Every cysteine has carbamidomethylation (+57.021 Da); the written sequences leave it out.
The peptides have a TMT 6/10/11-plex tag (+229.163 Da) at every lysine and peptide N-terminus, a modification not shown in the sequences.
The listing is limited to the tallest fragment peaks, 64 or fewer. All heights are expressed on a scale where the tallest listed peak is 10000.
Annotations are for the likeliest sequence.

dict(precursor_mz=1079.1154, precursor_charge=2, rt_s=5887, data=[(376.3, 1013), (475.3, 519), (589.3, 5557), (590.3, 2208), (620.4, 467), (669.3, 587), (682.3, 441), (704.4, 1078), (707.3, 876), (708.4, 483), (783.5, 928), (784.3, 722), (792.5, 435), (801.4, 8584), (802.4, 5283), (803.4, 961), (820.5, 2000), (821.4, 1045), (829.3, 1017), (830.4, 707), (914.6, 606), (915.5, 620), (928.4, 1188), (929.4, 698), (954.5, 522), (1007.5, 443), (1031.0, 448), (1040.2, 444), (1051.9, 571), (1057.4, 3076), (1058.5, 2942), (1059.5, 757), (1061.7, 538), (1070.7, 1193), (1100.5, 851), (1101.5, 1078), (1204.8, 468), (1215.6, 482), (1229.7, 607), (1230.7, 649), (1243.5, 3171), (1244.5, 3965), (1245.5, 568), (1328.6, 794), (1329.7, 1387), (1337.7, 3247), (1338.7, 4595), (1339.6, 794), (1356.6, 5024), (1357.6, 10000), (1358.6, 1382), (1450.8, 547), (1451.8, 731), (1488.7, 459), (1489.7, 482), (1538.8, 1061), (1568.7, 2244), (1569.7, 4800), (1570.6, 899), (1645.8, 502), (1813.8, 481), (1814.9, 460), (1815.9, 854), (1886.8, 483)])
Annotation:
954.5 → y8
1337.7 → y12
1450.8 → y13 +L
620.4 → b3 +LNY
707.3 → b4 +S
820.5 → b5 +L
1488.7 → b11
792.5 → a5
708.4 → b4 iso1
821.4 → b5 iso1
1489.7 → b11 iso1
Match: LNYSLPTGQWVGVQLPR
Estimated probability: 0.90
Alternatives: -
PTMs: only the fixed ones | Molecular formula: C97[13C]4H158N25[15N]O26 | Theoretical neutral mass: 2156.1945 Da | Error: +10.1 ppm | Backbone bonds with an ion: 5 of 16 | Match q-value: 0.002 | Source protein: Tenascin (TNC, P24821) | Location: 1017-1033 | Observed mass: 2156.216 Da

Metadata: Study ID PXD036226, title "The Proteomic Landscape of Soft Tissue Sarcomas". The sample was taken from Homo sapiens. The enzyme used for digestion was trypsin. Fragmentation by CID; spectra measured on Orbitrap Fusion Lumos. Expect fragment mass errors of up to 0.5 m/z.